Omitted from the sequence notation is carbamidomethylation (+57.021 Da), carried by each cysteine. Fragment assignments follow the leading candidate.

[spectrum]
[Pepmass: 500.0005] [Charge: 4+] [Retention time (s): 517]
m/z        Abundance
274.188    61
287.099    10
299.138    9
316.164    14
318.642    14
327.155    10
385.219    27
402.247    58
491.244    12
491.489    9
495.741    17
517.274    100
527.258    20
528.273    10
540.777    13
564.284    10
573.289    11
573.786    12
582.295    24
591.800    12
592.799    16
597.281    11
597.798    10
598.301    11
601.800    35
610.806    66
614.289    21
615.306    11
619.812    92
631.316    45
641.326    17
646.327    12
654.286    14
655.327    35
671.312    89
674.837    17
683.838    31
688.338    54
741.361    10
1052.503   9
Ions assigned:
  274.188 y_2
  287.099 internal-GND
  316.164 y_5(2+)
  385.219 y_3-17
  402.247 y_3
  495.741 prec-17(4+)
  517.274 y_4
  540.777 b_11(2+)
  582.295 b_12-18(2+)
  610.806 b_13-18(2+)
  614.289 y_5-17
  615.306 b_6
  619.812 b_13(2+)
  631.316 y_5
  646.327 b_14-18(2+)
  655.327 b_14(2+)
  671.312 y_6-17
  674.837 b_15-18(2+)
  683.838 b_15(2+)
  688.338 y_6
  741.361 y_7-18
Rank 1: EKGTQALAHGSTGAGNDQVR
ID confidence: 90%
Close rivals: none in contention
Mass error: +0.3 ppm; Share of listed intensity explained: 76%; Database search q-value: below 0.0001; Measured neutral mass: 1995.973 Da

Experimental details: The sample was prepared from Myxococcus xanthus DK 1622. Sample conditions: strain: DK1622 background; material: cells. The digest was prepared with trypsin. Spectra were acquired by HCD fragmentation; the instrument was Orbitrap Exploris 480.